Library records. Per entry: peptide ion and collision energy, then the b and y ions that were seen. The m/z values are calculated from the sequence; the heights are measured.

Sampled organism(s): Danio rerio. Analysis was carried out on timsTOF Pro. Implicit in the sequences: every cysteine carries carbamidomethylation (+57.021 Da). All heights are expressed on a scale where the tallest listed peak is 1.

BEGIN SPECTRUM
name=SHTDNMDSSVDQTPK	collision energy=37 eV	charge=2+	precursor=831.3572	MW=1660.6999
225.098=0.57 "b(2)"
244.166=0.71 "y(2)"
326.146=0.99 "b(3)"
441.173=1.00 "b(4)"
473.272=0.34 "y(4)"
555.216=0.15 "b(5)"
588.299=0.96 "y(5)"
686.256=0.37 "b(6)"
687.367=0.13 "y(6)"
801.283=0.31 "b(7)"
861.431=0.35 "y(8)"
976.458=0.51 "y(9)"
1074.416=0.15 "b(10)"
1107.499=0.68 "y(10)"
1221.542=0.54 "y(11)"
1418.549=0.15 "b(13)"
END SPECTRUM

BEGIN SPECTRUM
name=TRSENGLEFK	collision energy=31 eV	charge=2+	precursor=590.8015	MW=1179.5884
258.156=0.29 "b(2)"
294.181=0.71 "y(2)"
345.188=0.06 "b(3)"
423.224=0.37 "y(3)"
474.231=0.28 "b(4)"
536.308=0.11 "y(4)"
588.274=0.13 "b(5)"
593.329=0.20 "y(5)"
645.295=0.42 "b(6)"
707.372=0.15 "y(6)"
758.379=0.50 "b(7)"
836.415=0.07 "y(7)"
887.422=1.00 "b(8)"
923.447=0.24 "y(8)"
1034.490=0.20 "b(9)"
END SPECTRUM

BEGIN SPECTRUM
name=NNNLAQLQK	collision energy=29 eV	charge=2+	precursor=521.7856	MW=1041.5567
229.093=0.44 "b(2)"
275.171=0.37 "y(2)"
343.136=0.76 "b(3)"
388.255=0.47 "y(3)"
456.220=1.00 "b(4)"
516.314=0.66 "y(4)"
527.257=0.39 "b(5)"
587.351=1.00 "y(5)"
655.316=0.15 "b(6)"
700.435=0.81 "y(6)"
814.478=0.95 "y(7)"
928.521=0.34 "y(8)"
END SPECTRUM

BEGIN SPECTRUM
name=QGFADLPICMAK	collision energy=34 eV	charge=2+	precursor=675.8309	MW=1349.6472
218.150=0.07 "y(2)"
333.156=0.19 "b(3)"
349.190=0.08 "y(3)"
404.193=0.09 "b(4)"
509.221=0.40 "y(4)"
519.220=0.12 "b(5)"
622.305=0.17 "y(5)"
632.304=0.07 "b(6)"
719.358=1.00 "y(6)"
729.357=0.03 "b(7)"
832.442=0.41 "y(7)"
842.441=0.05 "b(8)"
947.469=0.22 "y(8)"
1002.471=0.05 "b(9)"
1018.506=0.22 "y(9)"
1133.512=0.01 "b(10)"
1165.574=0.03 "y(10)"
1204.549=0.05 "b(11)"
1222.596=0.06 "y(11)"
END SPECTRUM